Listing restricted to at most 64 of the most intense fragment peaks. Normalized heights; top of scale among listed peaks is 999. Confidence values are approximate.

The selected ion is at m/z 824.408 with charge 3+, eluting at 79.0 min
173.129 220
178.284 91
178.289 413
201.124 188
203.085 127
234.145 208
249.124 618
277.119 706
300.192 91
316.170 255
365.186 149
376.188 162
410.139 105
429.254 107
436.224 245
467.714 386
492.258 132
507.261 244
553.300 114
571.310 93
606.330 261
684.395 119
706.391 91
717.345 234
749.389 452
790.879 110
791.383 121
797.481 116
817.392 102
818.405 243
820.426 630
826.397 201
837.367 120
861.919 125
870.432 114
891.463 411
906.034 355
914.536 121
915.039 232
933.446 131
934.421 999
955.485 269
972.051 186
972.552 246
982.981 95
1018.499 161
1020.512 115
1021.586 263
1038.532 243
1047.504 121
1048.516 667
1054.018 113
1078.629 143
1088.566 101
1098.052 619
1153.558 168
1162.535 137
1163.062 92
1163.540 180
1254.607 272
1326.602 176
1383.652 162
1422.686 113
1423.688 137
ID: FEVGEGIEKVETDFAAE(me)VAAMSK
Confidence: 90%
Next best: none
Modifications: methylation on E17; Elemental formula: C109H171N25O38S; Explained intensity: 59%; Cleavages seen: 17 of 22; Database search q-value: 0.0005; Protein's organism: Escherichia coli; Neutral mass: 2470.202 Da; Order not fixed by the main ion series: F1-E2, G4-E5, G6-I7, E8-V10
Peak annotations:
AM internal 203.09
y_2 234.15
a_2 249.12
b_2 277.12
y_3 365.19
b_3 376.19
y_4 436.22
y_5 507.26
y_6 606.33
b_13++ 717.35
y_7 749.39
b_14++ 790.88
b_14++ iso1 791.38
b_15-H2O++ 817.39
precursor-H2O+++ 818.41
y_8 820.43
b_15++ 826.40
b_16++ 861.92
y_16++ 870.43
y_9 891.46
b_17++ 933.45
y_18++ 955.49
b_18++ 982.98
b_19++ 1018.50
y_10-H2O 1020.51
y_10 1038.53
y_20++ 1048.52
b_20++ 1054.02
b_10 1088.57
y_21++ 1098.05
y_11 1153.56
b_22++ 1163.06
y_12 1254.61
y_13 1383.65

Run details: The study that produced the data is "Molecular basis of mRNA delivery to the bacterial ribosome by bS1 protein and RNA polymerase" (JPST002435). Organism(s): Escherichia coli. Recorded for this sample: fraction: peptide SEC fraction 6. The sample was digested using trypsin. How were the spectra acquired? On Orbitrap Fusion Lumos, using HCD.